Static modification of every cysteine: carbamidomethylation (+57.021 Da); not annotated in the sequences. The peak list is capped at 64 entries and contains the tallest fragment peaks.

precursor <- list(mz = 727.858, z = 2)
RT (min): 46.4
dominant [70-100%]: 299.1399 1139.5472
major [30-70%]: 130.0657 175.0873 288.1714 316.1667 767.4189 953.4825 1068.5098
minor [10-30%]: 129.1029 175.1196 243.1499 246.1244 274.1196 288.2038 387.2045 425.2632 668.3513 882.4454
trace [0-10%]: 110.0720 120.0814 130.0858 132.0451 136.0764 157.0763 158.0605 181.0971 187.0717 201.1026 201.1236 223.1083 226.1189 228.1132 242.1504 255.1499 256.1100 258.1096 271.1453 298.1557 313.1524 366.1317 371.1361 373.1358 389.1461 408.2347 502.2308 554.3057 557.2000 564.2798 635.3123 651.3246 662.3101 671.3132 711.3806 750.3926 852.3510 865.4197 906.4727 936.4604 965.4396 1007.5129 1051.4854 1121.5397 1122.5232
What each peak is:
imm. H: 110.0720
y1: 175.1196
internal AD: 187.0717
internal W[Oxidation]A-CO: 246.1244
internal ADA: 258.1096
internal W[Oxidation]A: 274.1196
a2: 288.1714
y2: 288.2038
b2-H2O: 298.1557
b2: 316.1667
internal ADAD: 373.1358
b3: 387.2045
internal W[Oxidation]AD: 389.1461
y3-NH3: 408.2347
y3: 425.2632
b4: 502.2308
y4: 554.3057
y5-NH3: 651.3246
y11-H2O(2+): 662.3101
y5: 668.3513
y11(2+): 671.3132
y6-NH3: 750.3926
y6: 767.4189
y7-NH3: 865.4197
y7: 882.4454
y8-NH3: 936.4604
y8: 953.4825
y9-NH3: 1051.4854
y9: 1068.5098
y10-H2O: 1121.5397
y10-NH3: 1122.5232
y10: 1139.5472
Likeliest peptide: LW[Oxidation]ADADVNEHLR, fairly confident
Modified residues: oxidation on W2
Matched intensity: 63%
Residues whose order the peaks leave open: none

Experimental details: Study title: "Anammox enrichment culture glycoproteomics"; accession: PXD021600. Organisms in this study: Candidatus Kuenenia stuttgartensis and Candidatus Brocadia sapporoensis. The study characterises the surface-layer protein glycosylation of anammox bacteria, mainly Ca. Kuenenia stuttgartiensis, using a new untargeted glycoproteomics approach that bins glycan masses from high-resolution shotgun proteomics data. Enrichment culture biomass and a gel-isolated putative surface-layer protein of Ca. Brocadia sapporoensis were analysed. The proteins had been digested by trypsin. Which instrument and fragmentation? Q Exactive and HCD.